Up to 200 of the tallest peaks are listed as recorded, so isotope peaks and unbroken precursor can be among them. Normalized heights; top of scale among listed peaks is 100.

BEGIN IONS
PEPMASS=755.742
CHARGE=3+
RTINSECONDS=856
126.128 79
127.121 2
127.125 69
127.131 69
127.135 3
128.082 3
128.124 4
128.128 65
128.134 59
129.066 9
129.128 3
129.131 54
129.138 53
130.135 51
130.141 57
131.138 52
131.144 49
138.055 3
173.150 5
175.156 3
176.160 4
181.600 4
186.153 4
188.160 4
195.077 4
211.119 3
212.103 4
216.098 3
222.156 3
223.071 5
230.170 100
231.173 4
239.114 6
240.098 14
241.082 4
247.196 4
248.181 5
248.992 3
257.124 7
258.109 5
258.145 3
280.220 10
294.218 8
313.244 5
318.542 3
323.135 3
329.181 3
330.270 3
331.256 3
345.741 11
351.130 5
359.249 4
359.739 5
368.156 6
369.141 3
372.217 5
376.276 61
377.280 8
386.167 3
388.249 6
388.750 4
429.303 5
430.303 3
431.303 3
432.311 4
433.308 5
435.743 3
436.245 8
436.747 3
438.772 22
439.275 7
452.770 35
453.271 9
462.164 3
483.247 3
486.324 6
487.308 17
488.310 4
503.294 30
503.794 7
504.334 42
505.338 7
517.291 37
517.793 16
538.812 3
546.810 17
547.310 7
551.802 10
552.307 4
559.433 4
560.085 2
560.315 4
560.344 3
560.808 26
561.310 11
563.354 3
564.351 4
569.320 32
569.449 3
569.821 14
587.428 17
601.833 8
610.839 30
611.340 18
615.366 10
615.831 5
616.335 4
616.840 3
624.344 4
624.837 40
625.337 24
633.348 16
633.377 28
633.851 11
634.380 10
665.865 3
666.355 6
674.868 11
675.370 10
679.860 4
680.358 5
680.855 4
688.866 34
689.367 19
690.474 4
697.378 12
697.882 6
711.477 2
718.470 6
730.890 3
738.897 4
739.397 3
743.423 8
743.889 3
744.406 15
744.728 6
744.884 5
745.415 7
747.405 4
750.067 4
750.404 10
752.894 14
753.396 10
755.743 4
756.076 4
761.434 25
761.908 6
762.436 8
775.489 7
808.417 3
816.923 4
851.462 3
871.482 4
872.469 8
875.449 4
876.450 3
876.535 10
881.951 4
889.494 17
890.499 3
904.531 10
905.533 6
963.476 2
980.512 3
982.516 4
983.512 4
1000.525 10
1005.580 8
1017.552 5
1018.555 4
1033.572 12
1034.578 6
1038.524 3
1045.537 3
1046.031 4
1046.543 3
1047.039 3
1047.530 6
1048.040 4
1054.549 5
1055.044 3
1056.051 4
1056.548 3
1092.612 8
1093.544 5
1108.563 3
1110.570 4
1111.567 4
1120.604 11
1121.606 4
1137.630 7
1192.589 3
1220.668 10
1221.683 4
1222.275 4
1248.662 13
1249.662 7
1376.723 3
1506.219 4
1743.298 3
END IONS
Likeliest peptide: (+229.16)-K(+229.16)MGEESQQQQEQK(+229.16) [high]
Modified residues: a TMT 6/10/11-plex tag on the N-terminus, a TMT 6/10/11-plex tag on K1 and a TMT 6/10/11-plex tag on K13
Bond coverage: 12 of 12
Protein's organism: Rattus norvegicus
Measured neutral mass: 2264.204 Da
Order taken from the database: none
Ions assigned: 230.170: tag ion, 126.128: reporter, 127.125: reporter, 127.131: reporter, 128.128: reporter, 376.276: y1, 128.134: reporter, 130.141: reporter, 129.131: reporter, 129.138: reporter, 131.138: reporter, 130.135: reporter, 131.144: reporter, 504.334: y2, 624.837: b7++, 517.291: b5++, 452.770: b4++, 688.866: b8++, 633.377: y3, 560.808: b6++, 761.434: y4, 625.337: b7++ isotope, 689.367: b8++ isotope, 889.494: y5, 587.428: b1, 487.308: y2-NH3, 517.793: b5++ isotope, 744.406: y4-NH3, 240.098: int QE-H2O, 752.894: b9++, 1248.662: b7, 1033.572: b5, 1120.604: b6, 561.310: b6++ isotope, 615.366: y3-H2O, 551.802: b6-H2O++, 634.380: y3 isotope, 753.396: b9++ isotope, 904.531: b4, 750.404: precursor-NH3+++ isotope, 876.535: a4, 1220.668: a7, 1000.525: y6-NH3, 453.271: b4++ isotope, 872.469: y5-NH3, 1005.580: a5, 762.436: y4 isotope, 294.218: b1++, 743.423: y4-H2O, 436.245: y5-H2O++, 377.280: y1 isotope, 1092.612: a6, 775.489: b3, 505.338: y2 isotope, 257.124: int QQ, 745.415: y4-NH3 isotope, 1249.662: b7 isotope, 486.324: y2-H2O, 905.533: b4 isotope, 388.249: b3++, 718.470: b2, 1034.578: b5 isotope, 368.156: int QQE-H2O, 1017.552: y6, 372.217: y4-H2O++, 680.358: b8-NH3++, 258.109: int QE, 359.739: b2++, 615.831: b7-H2O++, 871.482: y5-H2O, 488.310: y2-NH3 isotope, 756.076: precursor+++ isotope, 750.067: precursor-NH3+++, 816.923: b10++, 559.433: a1, 1018.555: y6 isotope, 359.249: y1-NH3, 755.743: precursor+++, 128.124: reporter, 679.860: b8-H2O++, 1121.606: b6 isotope, 388.750: b3++ isotope, 616.335: b7-H2O++ isotope, 690.474: a2, 552.307: b6-H2O++ isotope, 680.855: b8-NH3++ isotope, 231.173: tag ion isotope, 890.499: y5 isotope, 127.135: reporter, 616.840: b7-H2O++ 2nd isotope, 216.098: int SQ, 436.747: y5-H2O++ isotope, 386.167: int QQE, 1376.723: b8, 129.128: reporter, 808.417: b10-NH3++, 743.889: b9-H2O++, 127.121: reporter

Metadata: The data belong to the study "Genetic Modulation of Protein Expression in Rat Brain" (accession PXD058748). Species: Rattus norvegicus. The sample: material: whole brain. Proteins were cut into peptides with trypsin. Fragmentation was carried out by HCD, with Orbitrap Fusion as the instrument.